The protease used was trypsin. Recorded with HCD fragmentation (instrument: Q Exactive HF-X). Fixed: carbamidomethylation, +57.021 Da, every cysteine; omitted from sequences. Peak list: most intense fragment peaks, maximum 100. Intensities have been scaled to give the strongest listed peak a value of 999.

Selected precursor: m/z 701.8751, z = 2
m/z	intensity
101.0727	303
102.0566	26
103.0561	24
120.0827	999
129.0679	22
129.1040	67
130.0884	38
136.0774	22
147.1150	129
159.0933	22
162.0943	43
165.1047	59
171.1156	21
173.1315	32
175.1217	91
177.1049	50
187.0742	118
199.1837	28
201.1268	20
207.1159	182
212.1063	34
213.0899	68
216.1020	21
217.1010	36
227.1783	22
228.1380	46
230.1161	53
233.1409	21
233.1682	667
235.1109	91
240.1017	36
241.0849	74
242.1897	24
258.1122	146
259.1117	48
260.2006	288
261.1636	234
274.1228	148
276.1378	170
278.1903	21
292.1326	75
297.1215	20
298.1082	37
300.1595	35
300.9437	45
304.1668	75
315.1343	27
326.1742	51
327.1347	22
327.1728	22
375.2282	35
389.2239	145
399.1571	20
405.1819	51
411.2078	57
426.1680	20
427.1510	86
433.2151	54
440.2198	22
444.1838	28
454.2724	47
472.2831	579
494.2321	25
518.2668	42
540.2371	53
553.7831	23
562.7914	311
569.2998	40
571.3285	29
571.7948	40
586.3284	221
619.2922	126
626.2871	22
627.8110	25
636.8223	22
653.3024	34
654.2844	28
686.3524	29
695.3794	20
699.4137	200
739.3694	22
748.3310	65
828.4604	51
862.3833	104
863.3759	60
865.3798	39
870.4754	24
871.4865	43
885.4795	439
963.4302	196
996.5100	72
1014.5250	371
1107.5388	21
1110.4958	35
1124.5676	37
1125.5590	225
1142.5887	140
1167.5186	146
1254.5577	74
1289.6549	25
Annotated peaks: {"y1 +K": 147.1150, "y2 +L": 260.2006, "y3 +D": 375.2282, "y4 +P": 472.2831, "y5 +N": 586.3284, "y6 +L": 699.4137, "y7 +E": 828.4604, "y8 +G": 885.4795, "y9 +E": 1014.5250, "y10 +Q": 1142.5887, "y10(2+)": 571.7948, "y11 +F": 1289.6549, "b2 +LF": 261.1636, "b3 +Q": 389.2239, "b4 +E": 518.2668, "y1-H2O": 129.1040, "y1-NH3": 130.0884, "y2-H2O": 242.1897, "y4-H2O": 454.2724, "y5-NH3": 569.2998, "y9-H2O": 996.5100, "y10-H2O": 1124.5676, "y10-NH3": 1125.5590, "y10-H2O(2+)": 562.7914, "y11-NH3(2+)": 636.8223, "a2": 233.1682, "int(EG)": 187.0742, "int(NP)": 212.1063, "int(PD)": 213.0899, "int(LN)": 228.1380, "int(QE-CO)": 230.1161, "int(QE-H2O)": 240.1017, "int(QE)": 258.1122, "int(FQ)": 276.1378, "int(QEG-H2O)": 297.1215, "int(GEL)": 300.1595, "int(QEG)": 315.1343, "int(PDL)": 326.1742, "int(NPD)": 327.1347, "int(FQE)": 405.1819, "int(LNPD)": 440.2198, "immonium Q": 101.0727, "immonium E": 102.0566, "immonium F": 120.0827}
Interpretation: LFQEGELNPDLK [0.99]
Theoretical neutral mass: 1401.7140 Da; Precursor mass error: +15.4 ppm; Explained intensity: 70%; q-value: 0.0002; Source protein: Serine/threonine phosphatase stp (prpC, A0A1D2L429); Position in protein: 86-97; Precursor neutral mass: 1401.736 Da